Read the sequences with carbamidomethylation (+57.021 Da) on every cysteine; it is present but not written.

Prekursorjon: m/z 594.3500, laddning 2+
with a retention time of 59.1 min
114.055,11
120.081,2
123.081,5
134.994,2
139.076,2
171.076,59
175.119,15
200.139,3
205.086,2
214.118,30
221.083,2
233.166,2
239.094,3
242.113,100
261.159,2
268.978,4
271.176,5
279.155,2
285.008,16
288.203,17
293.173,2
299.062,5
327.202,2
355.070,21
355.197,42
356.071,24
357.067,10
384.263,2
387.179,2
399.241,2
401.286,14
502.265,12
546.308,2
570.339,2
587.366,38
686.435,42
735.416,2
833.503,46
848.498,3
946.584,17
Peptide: [Acetyl]-AGALFVWLLR (prob. 99%)
PTMs: acetylation on the N-terminus | Calculated monoisotopic mass: 1186.6863 Da | Mass error: -0.7 ppm | Backbone bonds with an ion: 9 of 9 | Protein: Starch-binding domain-containing protein 1 (STBD1, O95210) | Precursor neutral mass: 1186.685 Da | Residues the ladder does not order: none
Peaks accounted for: b1 at 114.055, Imm-F at 120.081, b2 at 171.076, y1 at 175.119, a3 at 214.118, LF-CO internal at 233.166, b3 at 242.113, LF internal at 261.159, y2-NH3 at 271.176, y2 at 288.203, a4 at 327.202, b4 at 355.197, y3-NH3 at 384.263, VWL internal at 399.241, y3 at 401.286, b5 at 502.265, LFVW internal at 546.308, y4-NH3 at 570.339, y4 at 587.366, y5 at 686.435, y6 at 833.503, y7 at 946.584

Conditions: Biological source: Homo sapiens. Which fragmentation method? HCD.